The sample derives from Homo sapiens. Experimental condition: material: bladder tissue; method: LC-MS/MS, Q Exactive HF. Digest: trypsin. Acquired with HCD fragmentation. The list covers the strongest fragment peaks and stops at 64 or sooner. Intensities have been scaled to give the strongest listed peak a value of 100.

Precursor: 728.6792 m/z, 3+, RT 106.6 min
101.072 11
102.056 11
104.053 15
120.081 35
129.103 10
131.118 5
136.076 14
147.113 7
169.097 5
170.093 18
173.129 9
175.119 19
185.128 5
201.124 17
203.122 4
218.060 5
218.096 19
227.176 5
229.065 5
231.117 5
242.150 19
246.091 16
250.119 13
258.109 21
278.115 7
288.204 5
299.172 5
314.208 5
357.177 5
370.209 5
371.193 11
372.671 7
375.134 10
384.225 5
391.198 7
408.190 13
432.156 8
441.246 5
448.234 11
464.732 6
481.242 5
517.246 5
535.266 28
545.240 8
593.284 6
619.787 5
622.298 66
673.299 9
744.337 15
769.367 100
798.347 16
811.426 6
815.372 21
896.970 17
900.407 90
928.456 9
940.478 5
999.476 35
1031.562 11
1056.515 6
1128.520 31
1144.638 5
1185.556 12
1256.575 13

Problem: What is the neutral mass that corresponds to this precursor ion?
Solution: The calculation (m/z − 1.00728) × 3 returns 2183.016 Da.

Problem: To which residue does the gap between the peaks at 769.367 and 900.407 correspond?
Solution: A difference of 131.040 is observed; it matches methionine (M), residue mass 131.040.

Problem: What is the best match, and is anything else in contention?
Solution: NMEGLQAALQEVMFSSC(+57.02)LR, almost certain, 99%

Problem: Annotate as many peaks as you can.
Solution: 101.072 (imm. Q), 102.056 (imm. E), 104.053 (imm. M), 120.081 (imm. F), 175.119 (y1), 185.128 (AL internal), 203.122 (VM-CO internal), 218.096 (a2), 229.065 (b2-NH3), 231.117 (VM internal), 242.150 (LQ internal), 246.091 (b2), 258.109 (QE internal), 288.204 (y2), 299.172 (GLQ internal), 357.177 (QEV internal), 370.209 (GLQA internal), 371.193 (LQE internal), 375.134 (b3), 384.225 (LQAA internal), 432.156 (b4), 448.234 (y3), 517.246 (a5), 535.266 (y4), 545.240 (b5), 619.787 (y10-H2O 2+), 622.298 (y5), 673.299 (b6), 744.337 (b7), 769.367 (y6), 798.347 (b8-NH3), 815.372 (b8), 900.407 (y7), 928.456 (b9), 999.476 (y8), 1056.515 (b10), 1128.520 (y9), 1185.556 (b11), 1256.575 (y10)